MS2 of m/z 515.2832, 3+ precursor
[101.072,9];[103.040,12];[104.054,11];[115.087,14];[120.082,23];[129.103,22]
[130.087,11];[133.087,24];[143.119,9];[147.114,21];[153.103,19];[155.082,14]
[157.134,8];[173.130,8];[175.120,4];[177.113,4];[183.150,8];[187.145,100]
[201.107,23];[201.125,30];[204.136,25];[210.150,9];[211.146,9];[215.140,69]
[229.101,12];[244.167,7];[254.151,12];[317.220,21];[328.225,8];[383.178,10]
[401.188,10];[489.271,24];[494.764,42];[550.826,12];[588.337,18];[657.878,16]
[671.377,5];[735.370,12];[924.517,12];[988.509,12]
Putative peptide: TLLPMPGVM(ox)VGDIGK 99%
Modifications: oxidation on M9; Formula: C68H118N16O20S2; Explained intensity: 71%; Bonds covered: 9 of 14; From protein: Peroxisomal acyl-coenzyme A oxidase 3 (ACOX3, O15254); Location: 235-249; Protein's organism: Homo sapiens; Neutral mass: 1542.828 Da
Peak identities: 104.054 (immonium M), 129.103 (y(1)-H2O), 130.087 (y(1)-NH3), 147.114 (y(1)), 155.082 (int PG), 183.150 (int LP-CO), 187.145 (a(2)), 201.107 (int PM-CO), 204.136 (y(2)), 211.146 (int LP), 215.140 (b(2)), 229.101 (int PM), 254.151 (int PGV), 317.220 (y(3)), 328.225 (b(3)), 383.178 (int PMPG), 401.188 (int PGVM(ox)), 489.271 (y(5)), 494.764 (y(10)^2), 588.337 (y(6)), 671.377 (y(7)-CH4SO), 735.370 (y(7)), 924.517 (y(10)-CH4SO), 988.509 (y(10))

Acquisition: Sampled organism(s): Homo sapiens. Sample conditions: method: Q Exactive, LC-MS/MS. Proteolysis: trypsin. Fragmentation | HCD.